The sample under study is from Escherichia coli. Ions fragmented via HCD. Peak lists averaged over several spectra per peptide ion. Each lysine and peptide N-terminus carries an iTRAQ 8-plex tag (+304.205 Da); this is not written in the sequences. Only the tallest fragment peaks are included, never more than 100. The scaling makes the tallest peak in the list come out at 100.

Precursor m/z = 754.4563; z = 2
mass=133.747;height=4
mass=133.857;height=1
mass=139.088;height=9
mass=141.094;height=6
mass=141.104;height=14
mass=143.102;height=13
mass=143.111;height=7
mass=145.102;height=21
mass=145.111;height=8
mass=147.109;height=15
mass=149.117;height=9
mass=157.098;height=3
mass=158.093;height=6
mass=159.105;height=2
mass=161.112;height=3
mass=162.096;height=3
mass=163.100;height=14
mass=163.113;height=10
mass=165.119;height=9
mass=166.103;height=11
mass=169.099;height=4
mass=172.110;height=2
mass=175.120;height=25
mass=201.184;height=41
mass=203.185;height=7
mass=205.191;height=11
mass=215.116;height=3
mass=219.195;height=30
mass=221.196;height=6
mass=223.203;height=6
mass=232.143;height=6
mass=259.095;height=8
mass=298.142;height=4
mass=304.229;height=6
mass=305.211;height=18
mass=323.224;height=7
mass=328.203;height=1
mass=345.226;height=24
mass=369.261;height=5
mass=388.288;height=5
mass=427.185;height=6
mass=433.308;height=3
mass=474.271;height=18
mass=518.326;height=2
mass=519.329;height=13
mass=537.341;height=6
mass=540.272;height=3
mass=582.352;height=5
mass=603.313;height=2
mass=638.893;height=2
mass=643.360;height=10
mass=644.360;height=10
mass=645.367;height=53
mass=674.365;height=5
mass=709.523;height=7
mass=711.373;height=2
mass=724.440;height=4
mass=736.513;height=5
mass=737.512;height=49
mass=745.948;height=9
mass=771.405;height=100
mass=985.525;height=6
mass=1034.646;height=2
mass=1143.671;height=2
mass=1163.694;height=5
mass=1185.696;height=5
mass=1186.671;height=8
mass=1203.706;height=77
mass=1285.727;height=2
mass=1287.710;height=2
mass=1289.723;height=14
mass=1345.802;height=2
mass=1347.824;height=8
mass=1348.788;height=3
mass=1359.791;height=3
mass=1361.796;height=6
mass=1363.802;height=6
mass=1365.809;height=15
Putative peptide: KPAEELGR (very strong)
Chemical formula: C52[13C]14H114N18[15N]2O19
Monoisotopic mass: 1506.8980 Da
Protein: Putative acyl-CoA dehydrogenase AidB (aidB, P33224)
Position in protein: 476-483
Protein's organism: Escherichia coli
Assignments:
158.093	y1-NH3+
175.120	y1+
215.116	y2-NH3+
232.143	y2+
298.142	internal-PAE
305.211	tag ion
328.203	y3-NH3+
345.226	y3+
427.185	internal-PAEE
474.271	y4+
540.272	internal-PAEEL
582.352	b5++
603.313	y5+
638.893	b6++
709.523	a1+
737.512	b1+
745.948	parent-NH3++
771.405	y7+
1034.646	b4+
1163.694	b5+